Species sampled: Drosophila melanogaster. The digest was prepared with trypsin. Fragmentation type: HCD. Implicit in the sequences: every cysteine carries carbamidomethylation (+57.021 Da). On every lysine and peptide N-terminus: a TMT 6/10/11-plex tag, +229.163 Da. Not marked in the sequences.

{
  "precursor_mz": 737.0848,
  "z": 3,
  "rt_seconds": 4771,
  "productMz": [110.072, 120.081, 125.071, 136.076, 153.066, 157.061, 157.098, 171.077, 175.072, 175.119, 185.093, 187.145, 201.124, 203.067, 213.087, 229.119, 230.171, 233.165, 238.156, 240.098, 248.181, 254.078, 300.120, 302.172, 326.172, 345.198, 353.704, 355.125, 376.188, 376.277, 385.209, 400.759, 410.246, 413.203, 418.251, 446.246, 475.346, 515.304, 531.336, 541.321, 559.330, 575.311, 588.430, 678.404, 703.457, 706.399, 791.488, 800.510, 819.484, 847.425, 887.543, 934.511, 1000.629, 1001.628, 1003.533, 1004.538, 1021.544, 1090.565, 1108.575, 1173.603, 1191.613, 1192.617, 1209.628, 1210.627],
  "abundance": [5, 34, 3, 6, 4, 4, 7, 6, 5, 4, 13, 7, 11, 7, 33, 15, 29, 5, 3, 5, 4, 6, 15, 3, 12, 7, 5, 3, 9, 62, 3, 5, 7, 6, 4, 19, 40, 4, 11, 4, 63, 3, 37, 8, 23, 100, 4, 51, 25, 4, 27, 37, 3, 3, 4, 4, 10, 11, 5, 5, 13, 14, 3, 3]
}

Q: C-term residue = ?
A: That is lysine (K).

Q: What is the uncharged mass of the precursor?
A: 2208.233 Da, i.e. (m/z − 1.00728) × 3.

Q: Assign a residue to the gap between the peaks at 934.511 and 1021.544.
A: With a residue mass of 87.032, serine (S) matches the gap of 87.033.

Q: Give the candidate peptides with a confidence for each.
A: DTIFIDSSTISPDLVK (confidence 0.99)

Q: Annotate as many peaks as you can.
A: 120.081 is Imm-F, 157.061 is internal SS-H2O, 157.098 is internal SP-CO, 175.072 is internal SS, 185.093 is internal SP, 201.124 is internal IS, 203.067 is internal DS, 213.087 is internal PD, 229.119 is internal ID, 230.171 is tag ion, 300.120 is internal SPD, 302.172 is internal STI, 326.172 is internal PDL, 345.198 is b1+, 376.188 is internal FID, 376.277 is y1+, 400.759 is y5++, 413.203 is internal ISPD, 418.251 is a2+, 446.246 is b2+, 475.346 is y2+, 531.336 is a3+, 541.321 is b3-H2O+, 559.330 is b3+, 588.430 is y3+, 678.404 is a4+, 703.457 is y4+, 706.399 is b4+, 791.488 is a5+, 800.510 is y5+, 819.484 is b5+, 887.543 is y6+, 934.511 is b6+, 1000.629 is y7+, 1001.628 is y7+ M+1, 1003.533 is b7-H2O+, 1004.538 is b7-H2O+ M+1, 1021.544 is b7+, 1090.565 is b8-H2O+, 1108.575 is b8+, 1191.613 is b9-H2O+, 1192.617 is b9-H2O+ M+1, 1209.628 is b9+, 1210.627 is b9+ M+1

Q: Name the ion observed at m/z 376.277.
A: The peak at m/z 376.277 is the ion y1+, which here means the last residue (K), charge 1+.